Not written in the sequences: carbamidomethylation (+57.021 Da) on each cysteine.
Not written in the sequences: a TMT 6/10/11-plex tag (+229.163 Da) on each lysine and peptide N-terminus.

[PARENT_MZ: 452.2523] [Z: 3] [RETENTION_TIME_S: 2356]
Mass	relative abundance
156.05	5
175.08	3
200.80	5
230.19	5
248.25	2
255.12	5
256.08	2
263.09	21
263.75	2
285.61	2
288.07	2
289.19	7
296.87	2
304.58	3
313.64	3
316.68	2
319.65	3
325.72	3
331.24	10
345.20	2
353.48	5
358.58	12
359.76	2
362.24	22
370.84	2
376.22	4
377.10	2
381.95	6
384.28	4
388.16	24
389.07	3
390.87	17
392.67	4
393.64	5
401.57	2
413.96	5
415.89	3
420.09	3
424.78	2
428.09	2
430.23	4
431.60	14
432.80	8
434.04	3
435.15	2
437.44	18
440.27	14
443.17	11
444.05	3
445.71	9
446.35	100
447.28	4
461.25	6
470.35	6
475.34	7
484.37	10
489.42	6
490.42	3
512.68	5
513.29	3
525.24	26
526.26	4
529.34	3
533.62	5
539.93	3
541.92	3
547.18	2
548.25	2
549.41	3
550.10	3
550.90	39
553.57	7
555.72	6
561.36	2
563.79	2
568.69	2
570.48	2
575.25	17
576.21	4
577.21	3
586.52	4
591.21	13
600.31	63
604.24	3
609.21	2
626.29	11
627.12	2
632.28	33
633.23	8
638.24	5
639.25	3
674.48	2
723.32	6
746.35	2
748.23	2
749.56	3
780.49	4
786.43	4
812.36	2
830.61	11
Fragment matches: y1 (175.08); y4 2+ (263.09); y2 (289.19); b1 (331.24); y6 2+ (362.24); y3 (388.16); y3 isotope (389.07); y7 2+ (390.87); prec-H2O 3+ (446.35); b7 2+ (484.37); y4 (525.24); y4 isotope (526.26); b3 (575.25); b3 isotope (576.21); b9 2+ (591.21); y5 (626.29); y5 isotope (627.12); b4 (632.28); b4 isotope (633.23); y6 (723.32)
Best candidate: TPFGPTHVNR (99%)
Monoisotopic mass: 1353.7356 Da; Share of listed intensity explained: 44%; Bonds covered: 8 of 9; From protein: Radial spoke head protein 9 homolog (RSPH9, Q9H1X1); Species: Homo sapiens; Order taken from the database: P2-F3

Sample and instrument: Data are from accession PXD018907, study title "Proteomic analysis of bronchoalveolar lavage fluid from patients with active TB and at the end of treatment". Sample from Homo sapiens. The sample: material: bronchoalveolar lavage fluid supernatant; mixed groups: active TB pretreatment and end of treatment in one TMT set; extract: albumin and IgG depleted, C18 StageTip fractionated peptides; fraction: fraction 5. Digestion enzyme: trypsin. Note that the data were acquired on Orbitrap Fusion Lumos with CID fragmentation. The fragment scans are low resolution (about ±0.5 m/z).